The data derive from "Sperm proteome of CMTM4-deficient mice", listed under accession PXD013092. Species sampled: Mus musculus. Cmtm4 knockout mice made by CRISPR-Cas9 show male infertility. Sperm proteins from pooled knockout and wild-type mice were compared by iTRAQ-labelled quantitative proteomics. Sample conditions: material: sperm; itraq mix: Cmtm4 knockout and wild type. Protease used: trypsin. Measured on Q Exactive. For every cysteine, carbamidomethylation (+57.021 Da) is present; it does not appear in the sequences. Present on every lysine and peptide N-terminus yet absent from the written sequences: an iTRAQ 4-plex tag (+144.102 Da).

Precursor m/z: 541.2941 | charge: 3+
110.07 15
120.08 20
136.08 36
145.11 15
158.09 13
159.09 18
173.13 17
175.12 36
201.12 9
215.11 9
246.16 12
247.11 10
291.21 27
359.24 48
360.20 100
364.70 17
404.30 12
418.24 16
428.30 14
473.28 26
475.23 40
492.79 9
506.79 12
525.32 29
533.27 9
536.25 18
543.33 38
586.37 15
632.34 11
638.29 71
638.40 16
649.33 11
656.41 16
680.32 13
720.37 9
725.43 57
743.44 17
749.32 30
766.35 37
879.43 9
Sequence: TLPSLSLQYDGAGR
How sure: very strong, 99%
Formula: C68[13C]3H116N19[15N]O23
Calculated monoisotopic mass: 1620.8593 Da
Precursor mass error: +0.7 ppm
Backbone bonds with an ion: 10 of 13
Protein match: Alpha-N-acetylgalactosaminide alpha-2,6-sialyltransferase 2 (St6galnac2, C0J8I2)
Organism: Mus musculus
Observed mass: 1620.860 Da
Termini: one end was not made by the enzyme
Matched peaks: [(360.20, "y4"), (638.29, "y6"), (725.43, "b6-H2O"), (359.24, "b2"), (475.23, "y5"), (543.33, "b4"), (766.35, "y7"), (136.08, "imm(Y)"), (175.12, "y1"), (749.32, "y7-NH3"), (525.32, "b4-H2O"), (743.44, "b6"), (173.13, "int. SL-CO"), (638.40, "b5-H2O"), (656.41, "b5"), (145.11, "intact tag"), (428.30, "a3"), (158.09, "y1-NH3"), (246.16, "b1"), (215.11, "y2-NH3"), (879.43, "y8"), (201.12, "int. SL")]